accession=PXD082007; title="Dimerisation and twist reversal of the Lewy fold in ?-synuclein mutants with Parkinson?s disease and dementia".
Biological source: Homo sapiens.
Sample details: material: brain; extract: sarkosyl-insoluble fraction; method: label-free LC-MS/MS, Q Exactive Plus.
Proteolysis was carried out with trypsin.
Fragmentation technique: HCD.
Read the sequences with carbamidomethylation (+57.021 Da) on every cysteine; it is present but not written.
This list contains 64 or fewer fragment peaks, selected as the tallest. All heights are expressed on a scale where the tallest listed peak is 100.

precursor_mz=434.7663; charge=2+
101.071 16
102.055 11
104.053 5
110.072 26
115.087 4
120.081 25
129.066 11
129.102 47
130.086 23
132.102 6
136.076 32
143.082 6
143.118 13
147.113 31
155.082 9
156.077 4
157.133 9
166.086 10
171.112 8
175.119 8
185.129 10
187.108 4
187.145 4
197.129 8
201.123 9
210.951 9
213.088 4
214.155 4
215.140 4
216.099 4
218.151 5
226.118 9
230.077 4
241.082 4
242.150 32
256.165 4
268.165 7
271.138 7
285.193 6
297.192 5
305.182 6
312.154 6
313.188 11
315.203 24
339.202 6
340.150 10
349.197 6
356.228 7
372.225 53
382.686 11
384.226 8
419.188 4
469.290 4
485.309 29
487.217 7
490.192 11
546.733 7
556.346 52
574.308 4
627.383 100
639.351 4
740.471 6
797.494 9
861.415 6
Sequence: AGIAAIGPAK
Confidence in the match: confident, 99%
Could also be: nothing close
Formula: C39H69N11O11
Theoretical neutral mass: 867.5178 Da
Error: +0.3 ppm
Share of listed intensity explained: 69%
Cleavages seen: 9 of 9
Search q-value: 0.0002
Protein's organism: Homo sapiens
Observed mass: 867.518 Da
Specificity: one end was not made by the enzyme
Annotation: y1 (147.113); y2 (218.151); y3 (315.203); y4 (372.225); y5 (485.309); y6 (556.346); y7 (627.383); y8 (740.471); y9 (797.494); b2 (129.066); b3 (242.150); b4 (313.188); b5 (384.226); y1-18 (129.102); y1-17 (130.086); y2-17 (201.123); y3-18 (297.192); a2 (101.071); a3 (214.155); a4 (285.193); a5 (356.228); AA-28 internal (115.087); AA internal (143.082); GI-28 internal (143.118); GP internal (155.082); IA-28 internal (157.133); GI internal (171.112); IA internal (185.129); GPA internal (226.118); IAA internal (256.165); IGP internal (268.165); AIGP internal (339.202)